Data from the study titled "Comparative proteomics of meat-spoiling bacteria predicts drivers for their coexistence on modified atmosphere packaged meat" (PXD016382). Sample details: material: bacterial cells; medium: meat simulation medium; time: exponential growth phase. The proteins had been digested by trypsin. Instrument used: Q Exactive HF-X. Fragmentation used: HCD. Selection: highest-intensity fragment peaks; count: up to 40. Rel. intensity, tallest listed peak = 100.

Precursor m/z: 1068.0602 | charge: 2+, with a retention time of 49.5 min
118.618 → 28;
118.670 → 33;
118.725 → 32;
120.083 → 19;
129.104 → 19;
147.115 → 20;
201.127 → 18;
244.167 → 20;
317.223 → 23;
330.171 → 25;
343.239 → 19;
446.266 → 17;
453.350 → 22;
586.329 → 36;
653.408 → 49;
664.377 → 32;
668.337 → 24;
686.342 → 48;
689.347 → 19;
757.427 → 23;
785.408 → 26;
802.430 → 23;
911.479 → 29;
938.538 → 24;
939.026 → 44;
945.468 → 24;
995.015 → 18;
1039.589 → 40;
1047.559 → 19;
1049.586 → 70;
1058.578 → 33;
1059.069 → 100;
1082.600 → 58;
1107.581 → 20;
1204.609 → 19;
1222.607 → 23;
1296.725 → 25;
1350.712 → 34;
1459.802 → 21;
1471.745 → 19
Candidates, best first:
  VVDATEAVKDKAEDAFEAVK | 0.99
Chemical formula: C93H151N23O34 | Mass error: +12.4 ppm | Bonds covered: 10 of 19 | Measured neutral mass: 2134.106 Da
Fragment matches:
mz,ion
147.12,y1+
317.22,y3+
446.27,y4+
664.38,y6+
1107.58,y10+
1222.61,y11+
1350.71,y12+
911.48,y17++
686.34,b7+
785.41,b8+
1471.75,b14+
945.47,b18++
995.02,b19++
129.10,y1-H2O+
1204.61,y11-H2O+
668.34,b7-H2O+
1059.07,parent-H2O++
120.08,immonium F